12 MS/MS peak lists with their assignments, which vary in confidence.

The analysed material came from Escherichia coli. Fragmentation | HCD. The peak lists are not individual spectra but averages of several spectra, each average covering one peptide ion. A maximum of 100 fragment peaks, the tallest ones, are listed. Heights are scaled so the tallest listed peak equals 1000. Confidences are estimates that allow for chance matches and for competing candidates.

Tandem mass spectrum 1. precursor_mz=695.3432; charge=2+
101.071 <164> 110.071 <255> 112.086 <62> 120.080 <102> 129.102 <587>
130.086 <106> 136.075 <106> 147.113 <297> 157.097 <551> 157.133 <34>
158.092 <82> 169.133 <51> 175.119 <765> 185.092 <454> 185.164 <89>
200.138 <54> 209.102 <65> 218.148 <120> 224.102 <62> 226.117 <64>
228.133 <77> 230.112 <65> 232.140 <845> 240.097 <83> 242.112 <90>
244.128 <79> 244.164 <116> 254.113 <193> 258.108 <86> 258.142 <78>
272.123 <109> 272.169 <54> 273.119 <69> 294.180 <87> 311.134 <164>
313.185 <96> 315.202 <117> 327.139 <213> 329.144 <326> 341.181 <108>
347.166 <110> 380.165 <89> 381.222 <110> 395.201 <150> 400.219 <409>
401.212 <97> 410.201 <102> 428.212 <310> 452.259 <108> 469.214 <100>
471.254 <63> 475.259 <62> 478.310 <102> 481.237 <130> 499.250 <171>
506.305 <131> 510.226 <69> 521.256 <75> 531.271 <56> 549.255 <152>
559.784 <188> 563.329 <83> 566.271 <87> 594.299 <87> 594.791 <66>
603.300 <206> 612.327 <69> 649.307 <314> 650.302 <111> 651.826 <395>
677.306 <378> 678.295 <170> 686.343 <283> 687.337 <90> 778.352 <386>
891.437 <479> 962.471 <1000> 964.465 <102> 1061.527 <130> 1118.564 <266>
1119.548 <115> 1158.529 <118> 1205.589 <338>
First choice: SPSGVALECK[+71.0371]DGR
Match confidence: 99%
Formula: C56H96N18O21S; Protein: Cytidine deaminase (cdd, P0ABF6)
Matched peaks:
175.119: y1
232.140: y2
347.166: y3
649.307: y5
778.352: y6
891.437: y7
962.471: y8
531.271: y9(2+)
1118.564: y10
559.784: y10(2+)
1205.589: y11
603.300: y11(2+)
651.826: y12(2+)
185.092: b2
272.123: b3
329.144: b4
428.212: b5
499.250: b6
612.327: b7
158.092: y1-NH3
594.299: y11-H2O(2+)
594.791: y11-NH3(2+)
254.113: b3-H2O
311.134: b4-H2O
410.201: b5-H2O
481.237: b6-H2O
157.097: a2
244.128: a3
400.219: a5
471.254: a6
686.343: precursor-H2O(2+)
224.102: PSG-H2O internal
228.133: GVA internal
242.112: PSG internal
341.181: PSGV internal
112.086: imm. R-NH3
650.302: y5 M+1

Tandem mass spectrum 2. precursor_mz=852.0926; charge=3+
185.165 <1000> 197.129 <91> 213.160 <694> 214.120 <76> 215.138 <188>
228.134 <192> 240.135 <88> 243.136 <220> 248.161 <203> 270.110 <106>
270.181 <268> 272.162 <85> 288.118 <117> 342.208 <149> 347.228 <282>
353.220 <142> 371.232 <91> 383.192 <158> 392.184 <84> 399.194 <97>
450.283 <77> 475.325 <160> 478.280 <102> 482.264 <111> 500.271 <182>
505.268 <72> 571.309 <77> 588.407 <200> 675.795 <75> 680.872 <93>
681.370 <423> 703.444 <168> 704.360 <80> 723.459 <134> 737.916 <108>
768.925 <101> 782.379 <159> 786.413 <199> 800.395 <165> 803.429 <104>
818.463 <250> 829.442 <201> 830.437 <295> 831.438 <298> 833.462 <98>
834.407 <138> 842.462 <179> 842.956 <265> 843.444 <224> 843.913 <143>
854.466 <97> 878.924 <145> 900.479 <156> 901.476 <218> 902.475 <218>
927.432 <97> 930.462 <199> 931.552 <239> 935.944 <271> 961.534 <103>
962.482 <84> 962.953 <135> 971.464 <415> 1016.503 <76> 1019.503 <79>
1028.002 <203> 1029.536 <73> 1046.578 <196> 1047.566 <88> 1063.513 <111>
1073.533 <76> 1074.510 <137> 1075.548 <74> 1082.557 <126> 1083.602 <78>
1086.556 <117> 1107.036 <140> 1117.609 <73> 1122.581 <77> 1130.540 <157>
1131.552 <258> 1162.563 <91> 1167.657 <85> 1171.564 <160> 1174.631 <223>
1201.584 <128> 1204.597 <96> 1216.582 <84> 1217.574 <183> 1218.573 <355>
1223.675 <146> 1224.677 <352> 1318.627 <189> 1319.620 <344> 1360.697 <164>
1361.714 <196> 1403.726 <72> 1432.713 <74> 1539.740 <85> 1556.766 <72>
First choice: VLESAIANAEHN[+15.9949]DGADIDDLKVTK
Match confidence: 99%
Formula: C107H176N30O42; Protein: Large ribosomal subunit protein uL22 (rplV, P61175)
Matched peaks:
248.161: y2
347.228: y3
475.325: y4
588.407: y5
703.444: y6
818.463: y7
931.552: y8
1046.578: y9
1117.609: y10
1174.631: y11
1556.766: y14
878.924: y16(2+)
935.944: y17(2+)
971.464: y18(2+)
1028.002: y19(2+)
1063.513: y20(2+)
1107.036: y21(2+)
1171.564: y22(2+)
213.160: b2
342.208: b3
500.271: b5
1204.597: b23(2+)
1029.536: y9-NH3
1539.740: y14-NH3
834.407: y15-H2O(2+)
927.432: y17-NH3(2+)
962.953: y18-NH3(2+)
1019.503: y19-NH3(2+)
1162.563: y22-H2O(2+)
482.264: b5-H2O
185.165: a2
270.110: ESA-H2O internal
272.162: SAI internal
288.118: ESA internal
1047.566: y9 M+1

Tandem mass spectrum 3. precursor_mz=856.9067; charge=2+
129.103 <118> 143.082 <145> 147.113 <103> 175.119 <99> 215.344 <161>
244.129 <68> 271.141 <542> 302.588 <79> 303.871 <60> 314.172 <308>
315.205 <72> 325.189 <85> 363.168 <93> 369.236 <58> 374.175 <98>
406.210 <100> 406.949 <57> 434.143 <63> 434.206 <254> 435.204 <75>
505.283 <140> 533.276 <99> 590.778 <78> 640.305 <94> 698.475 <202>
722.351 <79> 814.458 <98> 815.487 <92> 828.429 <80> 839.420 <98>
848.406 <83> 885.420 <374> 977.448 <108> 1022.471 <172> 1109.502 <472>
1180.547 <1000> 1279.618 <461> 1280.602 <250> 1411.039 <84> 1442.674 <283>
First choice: AAQYVASHPGEVC[+57.0215]PAK[+27.9949]
Match confidence: 85%
Formula: C74H113N21O24S; Protein: Alkyl hydroperoxide reductase C (ahpC, P0AE08)
Matched peaks:
885.420: y8
1022.471: y9
1109.502: y10
1180.547: y11
590.778: y11(2+)
1279.618: y12
640.305: y12(2+)
1442.674: y13
143.082: b2
271.141: b3
434.206: b4
533.276: b5
325.189: y3-H2O
406.210: a4
505.283: a5
848.406: precursor-NH3(2+)
363.168: AQY internal
435.204: b4 M+1
1280.602: y12 M+1

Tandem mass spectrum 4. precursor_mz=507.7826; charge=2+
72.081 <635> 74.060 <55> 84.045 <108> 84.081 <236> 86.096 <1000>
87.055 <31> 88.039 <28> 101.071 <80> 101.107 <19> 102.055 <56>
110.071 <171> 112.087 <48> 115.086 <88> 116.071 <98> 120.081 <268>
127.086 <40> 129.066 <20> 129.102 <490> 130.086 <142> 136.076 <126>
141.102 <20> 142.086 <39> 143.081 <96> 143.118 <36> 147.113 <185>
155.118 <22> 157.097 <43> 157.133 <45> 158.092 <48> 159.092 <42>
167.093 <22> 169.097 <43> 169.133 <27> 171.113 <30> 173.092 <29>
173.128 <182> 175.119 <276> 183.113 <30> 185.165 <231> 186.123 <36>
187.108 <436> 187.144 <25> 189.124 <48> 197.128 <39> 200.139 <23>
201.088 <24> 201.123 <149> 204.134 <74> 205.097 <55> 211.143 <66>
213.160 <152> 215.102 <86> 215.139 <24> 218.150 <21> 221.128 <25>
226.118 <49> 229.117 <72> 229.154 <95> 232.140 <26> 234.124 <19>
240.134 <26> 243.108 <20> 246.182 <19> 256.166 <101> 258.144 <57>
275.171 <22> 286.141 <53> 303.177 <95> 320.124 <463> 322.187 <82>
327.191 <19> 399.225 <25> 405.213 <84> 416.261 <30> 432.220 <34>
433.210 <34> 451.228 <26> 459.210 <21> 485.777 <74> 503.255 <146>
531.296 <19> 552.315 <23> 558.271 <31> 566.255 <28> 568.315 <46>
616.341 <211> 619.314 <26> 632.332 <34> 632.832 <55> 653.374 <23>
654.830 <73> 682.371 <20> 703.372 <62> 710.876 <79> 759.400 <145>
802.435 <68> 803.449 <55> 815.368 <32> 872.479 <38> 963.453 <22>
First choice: AALE[+14.0157]LAEQR
Match confidence: 99%
Formula: C43H75N13O15; Protein: Small ribosomal subunit protein uS4 (rpsD, P0A7V8)
Matched peaks:
175.119: y1
303.177: y2
432.220: y3
503.255: y4
616.341: y5
759.400: y6
872.479: y7
143.081: b2
256.166: b3
399.225: b4
158.092: y1-NH3
115.086: a2
84.045: imm. E-H2O
86.096: imm. L/I
101.071: imm. Q
102.055: imm. E
112.087: imm. R-NH3

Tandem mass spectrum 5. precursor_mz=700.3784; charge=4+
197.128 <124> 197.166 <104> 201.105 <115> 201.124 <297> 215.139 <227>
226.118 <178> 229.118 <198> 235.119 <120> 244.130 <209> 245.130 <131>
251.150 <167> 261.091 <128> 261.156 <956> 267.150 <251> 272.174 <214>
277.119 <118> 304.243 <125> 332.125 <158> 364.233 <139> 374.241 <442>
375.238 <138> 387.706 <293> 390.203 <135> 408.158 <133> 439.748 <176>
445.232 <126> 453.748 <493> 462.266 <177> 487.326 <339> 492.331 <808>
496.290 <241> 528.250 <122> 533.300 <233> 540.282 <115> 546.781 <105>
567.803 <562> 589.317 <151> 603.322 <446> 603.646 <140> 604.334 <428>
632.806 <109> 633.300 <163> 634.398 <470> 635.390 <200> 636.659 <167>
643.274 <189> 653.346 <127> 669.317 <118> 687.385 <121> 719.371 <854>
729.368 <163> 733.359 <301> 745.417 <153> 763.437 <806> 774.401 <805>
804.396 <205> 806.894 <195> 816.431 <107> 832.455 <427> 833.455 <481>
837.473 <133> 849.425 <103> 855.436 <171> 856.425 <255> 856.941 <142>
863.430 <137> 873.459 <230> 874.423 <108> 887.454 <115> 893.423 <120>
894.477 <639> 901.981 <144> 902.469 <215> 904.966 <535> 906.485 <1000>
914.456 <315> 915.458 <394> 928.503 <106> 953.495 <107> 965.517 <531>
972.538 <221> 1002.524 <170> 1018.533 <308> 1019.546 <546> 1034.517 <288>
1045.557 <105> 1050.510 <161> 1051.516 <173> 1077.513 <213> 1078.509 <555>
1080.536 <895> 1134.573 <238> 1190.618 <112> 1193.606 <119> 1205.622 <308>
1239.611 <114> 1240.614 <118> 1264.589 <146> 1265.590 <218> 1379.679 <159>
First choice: MWILRKIIHPMGEIDAMEFLINK
Match confidence: 99%
Formula: C129H208N32O31S3; Protein: Transcription termination factor Rho (rho, P0AG30)
Matched peaks:
261.156: y2
374.241: y3
487.326: y4
634.398: y5
763.437: y6
894.477: y7
965.517: y8
1080.536: y9
1193.606: y10
1379.679: y12
804.396: y14(2+)
1018.533: b17(2+)
244.130: y2-NH3
745.417: y6-H2O
332.125: AME internal
364.233: IIH internal
390.203: EFL internal
408.158: MEF internal
492.331: KIIH internal
528.250: PMGEI internal
643.274: PMGEID internal
375.238: y3 M+1

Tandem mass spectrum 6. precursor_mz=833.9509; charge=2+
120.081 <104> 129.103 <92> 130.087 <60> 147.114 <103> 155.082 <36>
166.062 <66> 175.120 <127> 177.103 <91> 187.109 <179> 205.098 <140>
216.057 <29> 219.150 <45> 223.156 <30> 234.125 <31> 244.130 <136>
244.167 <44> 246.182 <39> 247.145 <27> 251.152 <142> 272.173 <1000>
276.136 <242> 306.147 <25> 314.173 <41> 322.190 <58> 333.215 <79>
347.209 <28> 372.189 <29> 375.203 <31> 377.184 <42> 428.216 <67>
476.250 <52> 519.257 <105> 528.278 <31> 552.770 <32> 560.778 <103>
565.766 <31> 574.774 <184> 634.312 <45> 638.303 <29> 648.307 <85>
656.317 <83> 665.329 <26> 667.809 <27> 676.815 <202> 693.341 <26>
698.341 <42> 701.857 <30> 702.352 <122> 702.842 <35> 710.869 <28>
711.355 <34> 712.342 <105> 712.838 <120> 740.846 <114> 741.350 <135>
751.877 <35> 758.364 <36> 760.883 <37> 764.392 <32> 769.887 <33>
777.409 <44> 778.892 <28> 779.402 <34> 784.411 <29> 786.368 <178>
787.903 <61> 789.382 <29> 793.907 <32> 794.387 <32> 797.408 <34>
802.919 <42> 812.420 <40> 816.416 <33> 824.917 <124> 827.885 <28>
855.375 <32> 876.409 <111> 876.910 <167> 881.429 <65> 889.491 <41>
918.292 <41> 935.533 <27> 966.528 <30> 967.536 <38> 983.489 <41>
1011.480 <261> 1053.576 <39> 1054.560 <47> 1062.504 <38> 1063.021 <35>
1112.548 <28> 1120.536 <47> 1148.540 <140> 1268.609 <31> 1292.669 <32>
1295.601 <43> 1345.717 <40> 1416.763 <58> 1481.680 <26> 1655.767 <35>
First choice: IHASGAQIVTVAMGSPK
Match confidence: 70%
Runners-up: IHASGAQIVTVAM[+15.9949]GAPK [20%]
Matched peaks for the first candidate:
147.114: y1
244.167: y2
519.257: y5
889.491: y9
1345.717: y14
1416.763: y15
777.409: y16(2+)
251.152: b2
322.190: b3
665.329: b7
129.103: y1-H2O
130.087: y1-NH3
314.173: y3-NH3
648.307: b7-NH3
223.156: a2

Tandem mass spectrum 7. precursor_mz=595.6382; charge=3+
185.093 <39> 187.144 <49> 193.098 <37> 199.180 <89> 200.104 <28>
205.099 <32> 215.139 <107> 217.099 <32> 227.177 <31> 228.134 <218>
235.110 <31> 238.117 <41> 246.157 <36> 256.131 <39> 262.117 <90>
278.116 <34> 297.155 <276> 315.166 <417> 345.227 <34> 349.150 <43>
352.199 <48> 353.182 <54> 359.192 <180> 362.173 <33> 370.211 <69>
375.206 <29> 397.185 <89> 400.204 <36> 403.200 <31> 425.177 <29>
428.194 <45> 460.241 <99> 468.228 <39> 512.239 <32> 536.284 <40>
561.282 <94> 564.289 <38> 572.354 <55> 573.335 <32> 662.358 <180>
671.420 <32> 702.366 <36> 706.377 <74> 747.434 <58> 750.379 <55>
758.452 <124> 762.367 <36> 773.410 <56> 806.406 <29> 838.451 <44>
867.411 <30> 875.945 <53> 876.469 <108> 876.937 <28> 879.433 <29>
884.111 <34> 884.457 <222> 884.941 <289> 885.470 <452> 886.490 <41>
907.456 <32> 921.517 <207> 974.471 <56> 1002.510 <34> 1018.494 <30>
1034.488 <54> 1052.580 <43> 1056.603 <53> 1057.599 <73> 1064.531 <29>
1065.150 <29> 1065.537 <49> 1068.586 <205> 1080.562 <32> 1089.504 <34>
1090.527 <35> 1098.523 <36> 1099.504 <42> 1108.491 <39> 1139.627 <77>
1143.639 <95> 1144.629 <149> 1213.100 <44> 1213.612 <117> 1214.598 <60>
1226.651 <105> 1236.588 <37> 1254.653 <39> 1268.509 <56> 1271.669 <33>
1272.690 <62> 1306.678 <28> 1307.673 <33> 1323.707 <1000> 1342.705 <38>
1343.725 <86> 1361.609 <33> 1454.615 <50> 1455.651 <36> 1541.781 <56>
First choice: LNSM[+15.9949]PSAFYSVNLVAR
Match confidence: 99%
Formula: C79H125N21O24S; Protein: Protoporphyrinogen IX dehydrogenase [quinone] (hemG, P0ACB4)
Matched peaks:
246.157: y2
345.227: y3
572.354: y5
671.420: y6
758.452: y7
921.517: y8
1068.586: y9
1139.627: y10
1226.651: y11
1323.707: y12
662.358: y12(2+)
228.134: b2
315.166: b3
1306.678: y12-NH3
297.155: b3-H2O
238.117: PSA-H2O internal
256.131: PSA internal
403.200: PSAF internal
1307.673: y12-NH3 M+1

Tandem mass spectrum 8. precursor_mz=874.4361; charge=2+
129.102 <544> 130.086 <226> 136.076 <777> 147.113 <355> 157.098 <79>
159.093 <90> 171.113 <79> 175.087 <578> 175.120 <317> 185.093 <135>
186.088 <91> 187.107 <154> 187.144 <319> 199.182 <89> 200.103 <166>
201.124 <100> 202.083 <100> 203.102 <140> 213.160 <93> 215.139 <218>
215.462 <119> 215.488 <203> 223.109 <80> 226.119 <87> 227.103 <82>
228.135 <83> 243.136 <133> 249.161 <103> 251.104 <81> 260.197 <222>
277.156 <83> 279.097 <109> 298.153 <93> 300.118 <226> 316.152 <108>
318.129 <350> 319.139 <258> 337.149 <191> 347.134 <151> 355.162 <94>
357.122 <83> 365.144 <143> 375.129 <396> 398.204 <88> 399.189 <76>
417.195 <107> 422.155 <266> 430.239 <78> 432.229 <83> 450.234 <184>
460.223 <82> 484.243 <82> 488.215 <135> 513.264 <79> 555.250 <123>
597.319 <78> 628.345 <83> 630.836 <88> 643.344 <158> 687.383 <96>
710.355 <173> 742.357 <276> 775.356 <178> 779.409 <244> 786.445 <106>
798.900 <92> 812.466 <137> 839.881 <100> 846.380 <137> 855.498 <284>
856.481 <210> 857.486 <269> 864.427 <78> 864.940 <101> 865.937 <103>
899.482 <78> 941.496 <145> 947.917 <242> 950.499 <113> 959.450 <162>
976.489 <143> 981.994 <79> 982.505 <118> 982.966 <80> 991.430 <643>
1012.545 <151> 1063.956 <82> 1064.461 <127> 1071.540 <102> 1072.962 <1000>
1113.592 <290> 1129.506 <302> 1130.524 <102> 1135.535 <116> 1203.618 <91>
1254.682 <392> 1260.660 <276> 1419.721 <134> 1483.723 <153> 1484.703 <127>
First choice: D[+15.9949]GWLFTAEHTQSVLK
Match confidence: 99%
Formula: C79H118N20O25; Protein: Maltoporin (lamB, P02943)
Matched peaks:
147.113: y1
260.197: y2
812.466: y7
941.496: y8
1012.545: y9
1113.592: y10
1260.660: y11
630.836: y11(2+)
687.383: y12(2+)
375.129: b3
488.215: b4
129.102: y1-H2O
130.086: y1-NH3
357.122: b3-H2O
347.134: a3
460.223: a4
865.937: precursor-NH3(2+)
159.093: imm. W

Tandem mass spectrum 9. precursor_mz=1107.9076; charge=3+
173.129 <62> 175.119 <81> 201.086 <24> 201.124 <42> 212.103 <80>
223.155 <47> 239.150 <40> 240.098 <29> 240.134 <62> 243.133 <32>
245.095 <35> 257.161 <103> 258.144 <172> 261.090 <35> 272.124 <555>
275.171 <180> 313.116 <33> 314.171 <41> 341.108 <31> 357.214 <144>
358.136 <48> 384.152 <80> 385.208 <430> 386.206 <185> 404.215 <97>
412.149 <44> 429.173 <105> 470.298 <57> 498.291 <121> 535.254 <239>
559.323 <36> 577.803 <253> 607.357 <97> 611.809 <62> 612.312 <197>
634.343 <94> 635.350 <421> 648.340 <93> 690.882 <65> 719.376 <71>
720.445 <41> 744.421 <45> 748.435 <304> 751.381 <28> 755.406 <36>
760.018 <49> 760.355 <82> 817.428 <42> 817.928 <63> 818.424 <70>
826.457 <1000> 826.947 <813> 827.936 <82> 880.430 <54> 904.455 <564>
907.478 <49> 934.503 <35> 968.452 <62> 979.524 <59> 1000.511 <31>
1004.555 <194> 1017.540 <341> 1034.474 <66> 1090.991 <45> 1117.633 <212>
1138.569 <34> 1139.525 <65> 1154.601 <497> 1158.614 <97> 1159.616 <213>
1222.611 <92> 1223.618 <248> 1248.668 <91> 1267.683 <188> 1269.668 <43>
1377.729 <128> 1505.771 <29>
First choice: ETKEILGIHC[+57.0215]FGERAAEIIHIGQAIMEQK
Match confidence: 90%
Formula: C145H237N41O44S2; Protein: Soluble pyridine nucleotide transhydrogenase (sthA, P27306)
Matched peaks:
275.171: y2
404.215: y3
535.254: y4
648.340: y5
719.376: y6
904.455: y8
1017.540: y9
1154.601: y10
577.803: y10(2+)
1267.683: y11
634.343: y11(2+)
690.882: y12(2+)
755.406: y13(2+)
257.161: y2-H2O
258.144: y2-NH3
386.206: y3-H2O
1000.511: y9-NH3
817.928: y15-NH3(2+)
201.086: AE internal
243.133: EI internal
261.090: ME internal
272.124: AAE internal
314.171: AEI internal
385.208: AAEI internal
818.424: y15-NH3(2+) M+1

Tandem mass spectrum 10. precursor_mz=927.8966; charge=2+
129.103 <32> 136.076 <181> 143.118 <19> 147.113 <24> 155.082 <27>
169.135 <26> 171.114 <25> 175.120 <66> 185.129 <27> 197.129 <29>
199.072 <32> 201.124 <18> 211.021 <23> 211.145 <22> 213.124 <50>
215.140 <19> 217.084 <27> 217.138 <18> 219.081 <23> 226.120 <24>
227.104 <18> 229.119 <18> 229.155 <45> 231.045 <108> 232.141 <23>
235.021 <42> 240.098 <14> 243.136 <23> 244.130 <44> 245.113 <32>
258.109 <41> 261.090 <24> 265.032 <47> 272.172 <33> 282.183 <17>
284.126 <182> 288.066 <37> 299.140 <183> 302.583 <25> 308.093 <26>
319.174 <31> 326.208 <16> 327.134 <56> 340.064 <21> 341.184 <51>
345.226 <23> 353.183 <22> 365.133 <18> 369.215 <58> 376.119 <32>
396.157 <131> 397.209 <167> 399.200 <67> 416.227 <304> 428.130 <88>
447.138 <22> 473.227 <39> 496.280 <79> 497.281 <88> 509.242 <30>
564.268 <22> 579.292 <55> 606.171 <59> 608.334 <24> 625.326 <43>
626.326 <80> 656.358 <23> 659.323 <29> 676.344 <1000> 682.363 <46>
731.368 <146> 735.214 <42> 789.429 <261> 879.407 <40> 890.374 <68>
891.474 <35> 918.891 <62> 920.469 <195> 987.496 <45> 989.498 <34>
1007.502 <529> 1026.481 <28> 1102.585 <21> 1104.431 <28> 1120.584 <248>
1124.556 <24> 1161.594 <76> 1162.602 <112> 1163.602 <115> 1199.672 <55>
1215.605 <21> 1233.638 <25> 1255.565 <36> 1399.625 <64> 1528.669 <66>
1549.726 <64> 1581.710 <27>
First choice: YYC[+305.0682]LSMLPYPSGR
Match confidence: 99%
Formula: C81H119N19O25S3; Protein: Leucine--tRNA ligase (leuS, P07813)
Matched peaks:
175.120: y1
232.141: y2
319.174: y3
416.227: y4
579.292: y5
676.344: y6
789.429: y7
920.469: y8
1007.502: y9
1120.584: y10
1528.669: y11
327.134: b2
735.214: b3
399.200: y4-NH3
659.323: y6-NH3
989.498: y9-H2O
1102.585: y10-H2O
299.140: a2
918.891: precursor-H2O(2+)
201.124: LS internal
211.145: LP internal
219.081: SM internal
136.076: imm. Y

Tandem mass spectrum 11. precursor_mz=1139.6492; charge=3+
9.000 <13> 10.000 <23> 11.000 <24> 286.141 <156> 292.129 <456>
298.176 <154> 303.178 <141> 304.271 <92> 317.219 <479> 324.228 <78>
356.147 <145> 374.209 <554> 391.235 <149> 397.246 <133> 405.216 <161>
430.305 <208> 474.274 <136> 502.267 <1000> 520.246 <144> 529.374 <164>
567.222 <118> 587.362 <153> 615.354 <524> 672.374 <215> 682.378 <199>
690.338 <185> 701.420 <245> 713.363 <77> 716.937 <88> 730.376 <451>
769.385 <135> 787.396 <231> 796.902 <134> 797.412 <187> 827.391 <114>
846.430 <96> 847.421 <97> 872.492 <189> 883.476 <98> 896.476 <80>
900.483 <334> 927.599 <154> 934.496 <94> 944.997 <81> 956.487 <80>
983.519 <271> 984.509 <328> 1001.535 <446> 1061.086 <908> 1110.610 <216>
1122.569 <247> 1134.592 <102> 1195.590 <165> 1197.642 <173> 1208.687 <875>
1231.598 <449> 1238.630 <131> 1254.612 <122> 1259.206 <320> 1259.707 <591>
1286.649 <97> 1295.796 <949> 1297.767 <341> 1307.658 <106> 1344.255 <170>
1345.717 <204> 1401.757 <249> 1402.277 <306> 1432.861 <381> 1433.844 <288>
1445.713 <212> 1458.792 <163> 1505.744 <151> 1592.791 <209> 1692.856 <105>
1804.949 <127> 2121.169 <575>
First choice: YQIDG[+210.1984]LTPVVPEESFVHPTAVLIGDVILGK
Match confidence: 90%
Formula: C163H262N34O45; Protein: Phenylacetic acid degradation protein PaaY (paaY, P77181)
Matched peaks:
317.219: y3
430.305: y4
529.374: y5
701.420: y7
927.599: y9
1295.796: y13
1432.861: y14
716.937: y14(2+)
2121.169: y20
1061.086: y20(2+)
1110.610: y21(2+)
1208.687: y23(2+)
1259.206: y24(2+)
292.129: b2
405.216: b3
520.246: b4
286.141: IGD internal
298.176: TPV internal
356.147: PEE internal
397.246: TPVV internal
1259.707: y24(2+) M+1
1433.844: y14 M+1

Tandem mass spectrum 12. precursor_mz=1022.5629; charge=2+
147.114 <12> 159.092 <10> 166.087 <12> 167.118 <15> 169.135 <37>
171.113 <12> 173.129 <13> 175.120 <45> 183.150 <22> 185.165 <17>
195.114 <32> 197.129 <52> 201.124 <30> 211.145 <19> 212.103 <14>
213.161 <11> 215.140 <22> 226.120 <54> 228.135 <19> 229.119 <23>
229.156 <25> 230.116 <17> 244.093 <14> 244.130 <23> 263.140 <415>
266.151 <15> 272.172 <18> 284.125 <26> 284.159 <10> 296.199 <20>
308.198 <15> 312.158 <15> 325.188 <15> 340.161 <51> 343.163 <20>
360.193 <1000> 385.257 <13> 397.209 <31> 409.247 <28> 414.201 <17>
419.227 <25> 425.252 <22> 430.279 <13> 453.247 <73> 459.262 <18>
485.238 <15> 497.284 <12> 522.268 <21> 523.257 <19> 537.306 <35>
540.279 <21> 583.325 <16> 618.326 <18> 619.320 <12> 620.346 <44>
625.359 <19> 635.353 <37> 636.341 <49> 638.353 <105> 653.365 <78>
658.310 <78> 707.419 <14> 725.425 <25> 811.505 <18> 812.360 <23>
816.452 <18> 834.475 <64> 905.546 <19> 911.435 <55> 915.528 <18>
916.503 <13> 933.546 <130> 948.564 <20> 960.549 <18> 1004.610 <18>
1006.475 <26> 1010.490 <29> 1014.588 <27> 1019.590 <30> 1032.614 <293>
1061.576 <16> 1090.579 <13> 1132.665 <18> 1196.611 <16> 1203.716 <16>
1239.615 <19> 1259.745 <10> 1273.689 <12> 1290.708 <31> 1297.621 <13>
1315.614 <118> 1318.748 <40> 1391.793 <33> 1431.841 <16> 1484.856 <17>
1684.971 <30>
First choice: DLNAAQLDALAHALLEIPR
Match confidence: 90%
Formula: C90H150N26O28; Protein: Endonuclease 8 (nei, P50465)
Matched peaks:
175.120: y1
272.172: y2
385.257: y3
811.505: y7
948.564: y8
1019.590: y9
1203.716: y11
1318.748: y12
1431.841: y13
229.119: b2
343.163: b3
414.201: b4
485.238: b5
707.419: y13-H2O(2+)
201.124: a2